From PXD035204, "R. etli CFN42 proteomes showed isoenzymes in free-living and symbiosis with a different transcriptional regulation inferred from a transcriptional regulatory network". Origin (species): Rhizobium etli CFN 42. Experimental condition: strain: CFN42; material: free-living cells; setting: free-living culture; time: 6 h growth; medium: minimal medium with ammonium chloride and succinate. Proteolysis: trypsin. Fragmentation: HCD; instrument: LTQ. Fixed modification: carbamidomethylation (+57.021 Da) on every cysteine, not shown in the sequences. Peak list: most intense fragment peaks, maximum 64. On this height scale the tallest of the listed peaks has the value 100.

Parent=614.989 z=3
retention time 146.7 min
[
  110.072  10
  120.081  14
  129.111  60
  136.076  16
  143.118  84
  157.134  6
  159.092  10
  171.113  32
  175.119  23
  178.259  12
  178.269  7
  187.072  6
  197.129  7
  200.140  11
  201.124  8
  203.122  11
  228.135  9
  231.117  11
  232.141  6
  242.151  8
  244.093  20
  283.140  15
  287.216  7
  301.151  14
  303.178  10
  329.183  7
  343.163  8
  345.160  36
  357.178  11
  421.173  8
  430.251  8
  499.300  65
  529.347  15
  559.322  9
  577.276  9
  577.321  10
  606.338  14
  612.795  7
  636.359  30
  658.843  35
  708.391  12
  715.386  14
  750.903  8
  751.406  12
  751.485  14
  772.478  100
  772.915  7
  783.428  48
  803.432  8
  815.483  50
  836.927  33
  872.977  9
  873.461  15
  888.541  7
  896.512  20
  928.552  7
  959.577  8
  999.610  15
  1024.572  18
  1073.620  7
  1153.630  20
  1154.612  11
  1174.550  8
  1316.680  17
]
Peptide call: AVGDALYEQIFHPVAGR [very strong, 99%]
Chemical formula: C84H127N23O24; Calculated mass: 1841.9424 Da; From protein: Hypothetical conserved protein (RHE_CH01146, Q2KB33); Position in protein: 59-75; Measured neutral mass: 1841.945 Da; Residues the ladder does not order: A1-V2, Y7-E8, P13-V14
Assignments:
  175.119 y1
  232.141 y2
  303.178 y3
  499.300 y5
  636.359 y6
  783.428 y7
  896.512 y8
  1024.572 y9
  1316.680 y11
  658.843 y11++
  715.386 y12++
  750.903 y13++
  836.927 y15++
  171.113 b2
  228.135 b3
  343.163 b4
  143.118 a2
  200.140 a3
  187.072 internal DA
  197.129 internal PV
  242.151 internal QI
  244.093 internal GDA
  357.178 internal GDAL
  421.173 internal YEQ
  110.072 immonium H
  120.081 immonium F
  136.076 immonium Y
  751.406 y13++ 13C